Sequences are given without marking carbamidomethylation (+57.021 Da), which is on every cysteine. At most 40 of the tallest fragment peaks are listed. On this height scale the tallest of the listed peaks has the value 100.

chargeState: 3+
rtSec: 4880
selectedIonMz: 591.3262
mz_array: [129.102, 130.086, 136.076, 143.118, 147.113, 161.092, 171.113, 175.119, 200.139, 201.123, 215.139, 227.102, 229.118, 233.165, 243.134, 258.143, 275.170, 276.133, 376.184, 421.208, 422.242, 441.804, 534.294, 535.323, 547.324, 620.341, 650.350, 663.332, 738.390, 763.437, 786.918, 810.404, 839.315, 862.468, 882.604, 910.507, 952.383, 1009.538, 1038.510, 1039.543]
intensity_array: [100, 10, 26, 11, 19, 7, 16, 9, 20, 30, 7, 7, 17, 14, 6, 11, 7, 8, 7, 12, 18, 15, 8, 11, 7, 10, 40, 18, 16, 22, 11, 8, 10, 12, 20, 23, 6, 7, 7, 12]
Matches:
#1 AKPPPELEFIDIFQK	99%
Molecular formula: C85H130N18O23
Calculated monoisotopic mass: 1770.9556 Da
Backbone bonds with an ion: 11 of 14
Order not shown by the fragments: A1-K2, P4-E6
Ion assignments: 129.102 [y1-18], 130.086 [y1-17], 147.113 [y1], 200.139 [b2], 258.143 [y2-17], 275.170 [y2], 376.184 [int FID], 421.208 [int PPPE], 422.242 [y3], 534.294 [int PPPEL], 535.323 [y4], 620.341 [b6], 650.350 [y5], 663.332 [int PPPELE], 738.390 [y12^2+], 763.437 [y6], 786.918 [y13^2+], 862.468 [b8], 910.507 [y7], 1009.538 [b9], 1039.543 [y8]

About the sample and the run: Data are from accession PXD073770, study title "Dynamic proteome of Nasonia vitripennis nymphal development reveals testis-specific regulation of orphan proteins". Taxon: Nasonia vitripennis. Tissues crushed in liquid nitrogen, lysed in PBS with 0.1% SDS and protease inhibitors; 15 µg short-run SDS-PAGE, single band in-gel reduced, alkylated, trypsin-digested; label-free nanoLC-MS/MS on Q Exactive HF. Proteins were subjected to digestion with trypsin. Acquired on Q Exactive HF.